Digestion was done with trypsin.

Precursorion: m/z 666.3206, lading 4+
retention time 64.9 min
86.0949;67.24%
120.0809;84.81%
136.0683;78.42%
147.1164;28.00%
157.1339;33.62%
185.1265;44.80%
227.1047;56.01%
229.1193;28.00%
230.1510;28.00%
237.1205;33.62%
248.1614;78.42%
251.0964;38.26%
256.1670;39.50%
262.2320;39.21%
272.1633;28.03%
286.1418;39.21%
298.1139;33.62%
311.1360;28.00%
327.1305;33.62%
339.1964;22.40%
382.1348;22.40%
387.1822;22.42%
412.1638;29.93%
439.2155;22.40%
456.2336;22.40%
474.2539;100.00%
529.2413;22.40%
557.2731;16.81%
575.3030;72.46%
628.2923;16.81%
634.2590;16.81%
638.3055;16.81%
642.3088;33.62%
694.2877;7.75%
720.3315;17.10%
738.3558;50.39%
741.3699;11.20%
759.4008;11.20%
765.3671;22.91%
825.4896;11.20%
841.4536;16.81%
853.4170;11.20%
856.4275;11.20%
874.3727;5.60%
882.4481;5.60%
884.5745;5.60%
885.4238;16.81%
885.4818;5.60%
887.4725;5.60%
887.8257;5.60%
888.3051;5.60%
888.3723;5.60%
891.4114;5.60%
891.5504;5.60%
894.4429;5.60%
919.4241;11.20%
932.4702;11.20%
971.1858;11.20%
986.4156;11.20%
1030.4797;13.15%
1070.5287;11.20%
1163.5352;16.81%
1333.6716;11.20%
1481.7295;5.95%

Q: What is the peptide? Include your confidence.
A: ALAAEEGVVAMGETGLDYFYTPETK
Reliability: 99%
Other candidates: none found

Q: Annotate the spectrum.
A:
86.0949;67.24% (immonium L/I)
120.0809;84.81% (immonium F)
136.0683;78.42% (none)
147.1164;28.00% (y1)
157.1339;33.62% (a2)
185.1265;44.80% (b2)
227.1047;56.01% (PE internal)
229.1193;28.00% (y4-NH3^2+)
230.1510;28.00% (y2-H2O)
237.1205;33.62% (none)
248.1614;78.42% (y2)
251.0964;38.26% (none)
256.1670;39.50% (b3)
262.2320;39.21% (none)
272.1633;28.03% (TGL internal)
286.1418;39.21% (EGV internal)
298.1139;33.62% (none)
311.1360;28.00% (YF internal)
327.1305;33.62% (none)
339.1964;22.40% (none)
382.1348;22.40% (none)
387.1822;22.42% (TGLD internal)
412.1638;29.93% (none)
439.2155;22.40% (none)
456.2336;22.40% (b5)
474.2539;100.00% (y4)
529.2413;22.40% (none)
557.2731;16.81% (y5-H2O)
575.3030;72.46% (y5)
628.2923;16.81% (none)
634.2590;16.81% (none)
638.3055;16.81% (none)
642.3088;33.62% (b7)
694.2877;7.75% (none)
720.3315;17.10% (y6-H2O)
738.3558;50.39% (y6)
741.3699;11.20% (b8)
759.4008;11.20% (none)
765.3671;22.91% (none)
825.4896;11.20% (none)
841.4536;16.81% (none)
853.4170;11.20% (none)
856.4275;11.20% (none)
874.3727;5.60% (none)
882.4481;5.60% (none)
884.5745;5.60% (none)
885.4238;16.81% (y7)
885.4818;5.60% (none)
887.4725;5.60% (none)
887.8257;5.60% (none)
888.3051;5.60% (none)
888.3723;5.60% (none)
891.4114;5.60% (none)
891.5504;5.60% (none)
894.4429;5.60% (none)
919.4241;11.20% (none)
932.4702;11.20% (none)
971.1858;11.20% (none)
986.4156;11.20% (none)
1030.4797;13.15% (y8-H2O)
1070.5287;11.20% (none)
1163.5352;16.81% (y9)
1333.6716;11.20% (y11)
1481.7295;5.95% (b16-H2O)

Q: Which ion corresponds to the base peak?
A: mz=474.2539; ion=y4; description=the last 4 residues (PETK), charge 1+